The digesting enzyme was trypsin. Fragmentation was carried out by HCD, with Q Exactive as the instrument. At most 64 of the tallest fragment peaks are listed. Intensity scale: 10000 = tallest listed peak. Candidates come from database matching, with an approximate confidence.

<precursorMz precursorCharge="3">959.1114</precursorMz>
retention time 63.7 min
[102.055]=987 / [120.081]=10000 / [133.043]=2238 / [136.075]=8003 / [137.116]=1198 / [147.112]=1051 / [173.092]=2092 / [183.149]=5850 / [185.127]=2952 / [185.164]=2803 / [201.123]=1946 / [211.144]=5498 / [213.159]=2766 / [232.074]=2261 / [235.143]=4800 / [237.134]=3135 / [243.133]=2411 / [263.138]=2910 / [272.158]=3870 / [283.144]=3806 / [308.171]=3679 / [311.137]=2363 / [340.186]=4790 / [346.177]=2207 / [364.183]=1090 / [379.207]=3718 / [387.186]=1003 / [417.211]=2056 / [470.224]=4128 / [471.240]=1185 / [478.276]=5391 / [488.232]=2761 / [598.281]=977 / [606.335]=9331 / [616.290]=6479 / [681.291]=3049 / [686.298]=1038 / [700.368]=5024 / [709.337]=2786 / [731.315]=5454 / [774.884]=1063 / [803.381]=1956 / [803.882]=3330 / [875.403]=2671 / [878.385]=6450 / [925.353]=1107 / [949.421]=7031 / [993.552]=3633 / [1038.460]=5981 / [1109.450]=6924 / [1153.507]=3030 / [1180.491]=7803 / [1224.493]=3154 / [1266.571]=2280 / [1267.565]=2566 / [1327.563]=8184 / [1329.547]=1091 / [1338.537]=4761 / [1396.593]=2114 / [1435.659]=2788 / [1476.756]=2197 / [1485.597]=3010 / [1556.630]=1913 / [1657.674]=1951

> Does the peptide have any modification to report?
Affirmative: carbamidomethylation on C19 and a heavy SILAC label on R27.

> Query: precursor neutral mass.
The m/z less the proton mass (1.00728), all multiplied by 3, is 2874.312 Da.

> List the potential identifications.
1) VHAAVQPGSLDSESGIFAC(cam)AFDQSESR(+10), almost certain

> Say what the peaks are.
ion	m/z
imm E	102.055
imm F	120.081
imm C(cam)	133.043
y1	185.127
internal SL	201.123
internal AC(cam)	232.074
b2	237.134
y2	272.158
b3	308.171
b4	379.207
internal ESGI	387.186
y4-H2O	470.224
b5	478.276
y4	488.232
y5-H2O	598.281
b6	606.335
y5	616.290
b15-H2O 2+	709.337
y6	731.315
b16 2+	774.884
y7	878.385
y8	949.421
y9	1109.450
y10	1180.491
y11	1327.563

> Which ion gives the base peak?
m/z 120.081 represents imm F, namely the immonium ion of phenylalanine.

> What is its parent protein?
Pleiotropic regulator 1 (PLRG1, O43660), residues 450 to 476.

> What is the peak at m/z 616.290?
Ion: y5. m/z: 616.290. Corresponds to the last 5 residues (QSESR), charge 1+.